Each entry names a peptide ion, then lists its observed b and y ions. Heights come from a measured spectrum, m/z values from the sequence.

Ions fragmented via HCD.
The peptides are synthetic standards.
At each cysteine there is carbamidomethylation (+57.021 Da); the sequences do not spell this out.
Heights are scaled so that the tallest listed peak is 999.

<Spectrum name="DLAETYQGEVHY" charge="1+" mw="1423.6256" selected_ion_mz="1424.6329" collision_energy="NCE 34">
<masses>229.118 300.155 319.140 418.208 429.198 530.246 547.251 604.273 693.309 732.331 821.368 878.389 895.394 996.442 1007.432 1106.500 1125.485 1196.522 1243.559 1309.606</masses>
<heights>220 220 999 200 150 170 80 240 80 60 30 80 70 50 50 10 10 10 50 10</heights>
<assignment>"b2" "b3" "y2" "y3" "b4" "b5" "y4" "y5" "b6" "y6" "b7" "b8" "y7" "y8" "b9" "b10" "y9" "y10" "b11" "y11"</assignment>
</Spectrum>

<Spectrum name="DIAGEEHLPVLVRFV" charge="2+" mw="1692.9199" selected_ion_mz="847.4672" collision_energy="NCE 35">
<masses>229.118 265.155 300.155 357.177 421.256 486.219 520.324 540.340 604.861 615.262 633.408 697.893 715.394 732.477 733.412 752.321 789.954 829.529 865.405 942.614 1061.526 1079.672 1208.715 1394.779</masses>
<heights>130 10 50 50 70 40 50 20 10 50 70 40 20 30 90 220 30 999 130 200 20 120 50 20</heights>
<assignment>"b2" "y2" "b3" "b4" "y3" "b5" "y4" "y9(2+)" "y10(2+)" "b6" "y5" "y12(2+)" "b13(2+)" "y6" "y13(2+)" "b7" "y14(2+)" "y7" "b8" "y8" "b10" "y9" "y10" "y12"</assignment>
</Spectrum>

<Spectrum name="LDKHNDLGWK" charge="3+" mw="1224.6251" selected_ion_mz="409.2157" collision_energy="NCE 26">
<masses>147.113 229.118 247.640 304.661 333.192 362.175 390.214 418.717 435.217 447.227 494.272 499.264 503.298 540.267 556.778 608.315 618.325 723.342 732.367 869.426 893.448</masses>
<heights>160 80 30 30 60 190 240 40 300 10 20 280 250 40 999 20 90 90 150 220 30</heights>
<assignment>"y1" "b2" "b4(2+)" "b5(2+)" "y2" "b6(2+)" "y3" "b7(2+)" "y7(2+)" "b8(2+)" "b4" "y8(2+)" "y4" "b9(2+)" "y9(2+)" "b5" "y5" "b6" "y6" "y7" "b8"</assignment>
</Spectrum>

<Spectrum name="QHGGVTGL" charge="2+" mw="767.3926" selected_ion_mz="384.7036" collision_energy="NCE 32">
<masses>132.102 189.123 266.125 290.171 323.146 380.168 479.236 580.284 637.305</masses>
<heights>999 799 210 60 90 160 170 60 90</heights>
<assignment>"y1" "y2" "b2" "y3" "b3" "b4" "b5" "b6" "b7"</assignment>
</Spectrum>

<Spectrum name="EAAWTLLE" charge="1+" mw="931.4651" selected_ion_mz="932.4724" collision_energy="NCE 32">
<masses>148.060 201.087 261.145 272.124 374.229 458.203 559.251 672.335 785.419</masses>
<heights>160 350 539 999 230 430 490 440 200</heights>
<assignment>"y1" "b2" "y2" "b3" "y3" "b4" "b5" "b6" "b7"</assignment>
</Spectrum>

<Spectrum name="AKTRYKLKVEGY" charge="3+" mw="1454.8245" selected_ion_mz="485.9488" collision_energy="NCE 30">
<masses>182.081 200.139 239.103 374.727 431.269 467.214 495.316 544.851 578.330 609.372 620.352 628.854 637.883 692.901 708.393 748.446</masses>
<heights>339 94 207 75 57 19 57 75 38 226 113 999 302 189 75 19</heights>
<assignment>"y1" "b2" "y2" "b6(2+)" "b7(2+)" "y4" "b8(2+)" "b9(2+)" "y9(2+)" "b10(2+)" "b5" "y10(2+)" "b11(2+)" "y11(2+)" "y6" "b6"</assignment>
</Spectrum>

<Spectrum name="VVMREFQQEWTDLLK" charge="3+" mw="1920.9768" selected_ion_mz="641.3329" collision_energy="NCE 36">
<masses>147.113 199.144 260.197 373.281 486.286 488.308 589.356 615.328 762.397 775.435 862.427 890.455 904.477 911.961 1018.514 1147.556</masses>
<heights>879 679 839 450 160 380 739 340 699 999 779 919 480 170 280 240</heights>
<assignment>"y1" "b2" "y2" "y3" "b4" "y4" "y5" "b5" "b6" "y6" "y13(2+)" "b7" "y7" "y14(2+)" "b8" "b9"</assignment>
</Spectrum>

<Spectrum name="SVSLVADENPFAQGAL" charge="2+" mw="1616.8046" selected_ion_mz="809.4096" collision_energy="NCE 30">
<masses>132.102 187.108 203.139 260.160 274.140 387.224 388.219 459.256 486.292 557.329 672.356 703.377 801.399 817.420 915.442 1012.495 1230.600</masses>
<heights>881 744 411 294 901 999 588 196 627 176 137 901 137 98 411 157 118</heights>
<assignment>"y1" "b2" "y2" "y3" "b3" "b4" "y4" "y5" "b5" "b6" "b7" "y7" "b8" "y8" "b9" "b10" "b12"</assignment>
</Spectrum>

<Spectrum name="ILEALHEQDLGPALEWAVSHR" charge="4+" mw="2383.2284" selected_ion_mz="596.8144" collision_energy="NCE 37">
<masses>175.119 227.175 249.643 285.161 312.178 339.203 356.218 378.201 399.210 427.255 442.722 498.278 525.267 569.315 583.309 610.320 611.820 658.846 677.398 737.380 755.395 884.437 922.956 979.498 997.521 1049.526 1068.558 1165.611 1219.632 1222.633 1387.722</masses>
<heights>350 270 20 40 120 20 20 50 470 30 20 609 40 969 90 30 50 30 20 40 999 759 40 40 280 140 140 120 110 100 50</heights>
<assignment>"y1" "b2" "y4(2+)" "y5(2+)" "y2" "b6(2+)" "b3" "y6(2+)" "y3" "b4" "y7(2+)" "y4" "b9(2+)" "y5" "y10(2+)" "b11(2+)" "y11(2+)" "b12(2+)" "b6" "b20(3+)" "y6" "y7" "y16(2+)" "y17(2+)" "y8" "b9" "y9" "y10" "b11" "y11" "b13"</assignment>
</Spectrum>

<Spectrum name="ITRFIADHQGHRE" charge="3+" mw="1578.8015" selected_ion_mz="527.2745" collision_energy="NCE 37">
<masses>304.162 371.240 382.183 439.697 441.220 477.761 498.242 518.309 541.791 570.301 605.292 626.300 631.393 702.430 733.866 763.359 817.457 878.386 954.516</masses>
<heights>90 80 190 40 70 200 809 80 60 50 50 589 70 100 50 120 999 40 110</heights>
<assignment>"y2" "b3" "y6(2+)" "y7(2+)" "y3" "b8(2+)" "y4" "b4" "b9(2+)" "b10(2+)" "y10(2+)" "y5" "b5" "b6" "y12(2+)" "y6" "b7" "y7" "b8"</assignment>
</Spectrum>

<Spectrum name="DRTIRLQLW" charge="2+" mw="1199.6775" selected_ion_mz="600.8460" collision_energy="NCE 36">
<masses>205.097 272.135 318.181 321.688 373.183 378.230 442.259 486.267 498.801 543.333 715.425 755.452 828.509 929.557</masses>
<heights>250 70 130 70 30 60 100 30 80 999 30 30 50 120</heights>
<assignment>"y1" "b2" "y2" "b5(2+)" "b3" "b6(2+)" "b7(2+)" "b4" "b8(2+)" "y8(2+)" "y5" "b6" "y6" "y7"</assignment>
</Spectrum>

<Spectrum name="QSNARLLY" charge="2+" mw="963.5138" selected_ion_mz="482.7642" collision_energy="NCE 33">
<masses>182.081 216.098 279.143 295.165 335.685 392.227 557.279 564.350 670.363 749.430 783.447 836.462</masses>
<heights>999 40 20 90 70 210 60 130 110 519 60 340</heights>
<assignment>"y1" "b2" "b5(2+)" "y2" "b6(2+)" "b7(2+)" "b5" "y4" "b6" "y6" "b7" "y7"</assignment>
</Spectrum>

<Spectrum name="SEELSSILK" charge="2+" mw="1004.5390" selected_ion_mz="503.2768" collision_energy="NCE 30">
<masses>147.113 217.082 260.197 274.176 330.718 346.124 373.281 459.209 460.313 547.345 660.429 789.472 918.514</masses>
<heights>150 799 150 10 20 260 40 20 110 440 450 999 30</heights>
<assignment>"y1" "b2" "y2" "y5(2+)" "y6(2+)" "b3" "y3" "b4" "y4" "y5" "y6" "y7" "y8"</assignment>
</Spectrum>